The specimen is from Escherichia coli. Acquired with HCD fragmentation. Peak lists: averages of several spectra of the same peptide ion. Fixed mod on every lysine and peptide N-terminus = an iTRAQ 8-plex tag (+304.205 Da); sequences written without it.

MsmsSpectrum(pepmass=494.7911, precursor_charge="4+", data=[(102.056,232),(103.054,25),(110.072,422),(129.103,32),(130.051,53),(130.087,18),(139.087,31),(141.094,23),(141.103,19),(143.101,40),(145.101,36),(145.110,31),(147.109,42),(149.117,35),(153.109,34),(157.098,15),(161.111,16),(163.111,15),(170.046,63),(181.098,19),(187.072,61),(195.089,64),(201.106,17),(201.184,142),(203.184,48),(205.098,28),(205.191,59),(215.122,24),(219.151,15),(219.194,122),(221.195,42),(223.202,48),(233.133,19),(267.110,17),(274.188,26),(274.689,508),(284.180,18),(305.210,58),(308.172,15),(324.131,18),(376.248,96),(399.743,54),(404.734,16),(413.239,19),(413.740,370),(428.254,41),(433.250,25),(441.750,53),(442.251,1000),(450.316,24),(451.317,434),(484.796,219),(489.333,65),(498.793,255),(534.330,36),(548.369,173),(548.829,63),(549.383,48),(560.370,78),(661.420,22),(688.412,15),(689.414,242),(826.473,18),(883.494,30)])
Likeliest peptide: ALAEHGIVFGEPK
Match probability: 99%
Lower-ranked matches: none
Formula: C77[13C]14H146N22[15N]2O24; Monoisotopic mass: 1975.1352 Da; Matched intensity: 71%; Bonds covered: 9 of 12; Protein: Dihydrolipoyl dehydrogenase (lpdA, P0A9P0); Species: Escherichia coli
Annotated peaks:
451.317 y1
548.369 y2
274.689 y2^2+
376.248 b1
489.333 b2
560.370 b3
689.414 b4
826.473 b5
413.740 b5^2+
883.494 b6
442.251 b6^2+
498.793 b7^2+
404.734 b5-H2O^2+
433.250 b6-H2O^2+
661.420 a4
187.072 internal GE
195.089 internal HG
205.098 internal FG
267.110 internal EH
308.172 internal HGI
324.131 internal EHG
102.056 immonium E
110.072 immonium H
305.210 intact tag